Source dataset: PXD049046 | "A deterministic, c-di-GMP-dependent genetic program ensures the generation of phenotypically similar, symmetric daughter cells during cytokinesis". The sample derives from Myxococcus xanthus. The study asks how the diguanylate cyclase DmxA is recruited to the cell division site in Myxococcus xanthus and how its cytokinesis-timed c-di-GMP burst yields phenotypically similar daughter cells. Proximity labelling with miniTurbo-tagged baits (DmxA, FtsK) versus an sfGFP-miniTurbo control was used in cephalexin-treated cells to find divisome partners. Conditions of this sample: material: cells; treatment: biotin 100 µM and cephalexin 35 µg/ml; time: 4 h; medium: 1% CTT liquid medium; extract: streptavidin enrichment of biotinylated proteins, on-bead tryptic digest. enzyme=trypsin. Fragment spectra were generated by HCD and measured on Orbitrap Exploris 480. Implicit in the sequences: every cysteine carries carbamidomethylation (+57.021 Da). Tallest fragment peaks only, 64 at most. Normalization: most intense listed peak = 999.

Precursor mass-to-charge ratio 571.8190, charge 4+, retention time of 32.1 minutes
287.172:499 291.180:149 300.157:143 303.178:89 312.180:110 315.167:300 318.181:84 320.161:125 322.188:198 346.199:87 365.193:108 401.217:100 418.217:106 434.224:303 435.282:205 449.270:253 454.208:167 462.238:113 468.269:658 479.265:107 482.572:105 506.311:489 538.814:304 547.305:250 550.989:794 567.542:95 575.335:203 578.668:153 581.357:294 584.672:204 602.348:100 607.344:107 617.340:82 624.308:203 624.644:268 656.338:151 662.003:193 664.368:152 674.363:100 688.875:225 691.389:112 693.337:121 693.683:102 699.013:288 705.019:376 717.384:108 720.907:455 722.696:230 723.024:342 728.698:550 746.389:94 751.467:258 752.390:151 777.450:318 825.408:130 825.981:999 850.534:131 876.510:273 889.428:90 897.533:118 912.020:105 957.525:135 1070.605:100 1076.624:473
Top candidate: SGGLFATPIINHPEVGILGVHR [0.99]
Elemental formula: C104H166N30O28
Theoretical neutral mass: 2283.2488 Da
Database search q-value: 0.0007
Peptide ends: one end was not made by the enzyme
Fragment annotation:
287.17 a4
291.18 y5++
312.18 y2
315.17 b4
318.18 int(GLF)
320.16 int(FAT)
365.19 int(INH)
462.24 b5
468.27 y4
538.81 y10++
550.99 y15+++
575.34 int(PIINH)
581.36 y5
584.67 y16+++
607.34 y11++
664.37 y12++
720.91 y13++
751.47 y7
777.45 y14++
825.98 y15++
850.53 y8
876.51 y16++
912.02 y17++
1070.61 y20++
1076.62 y10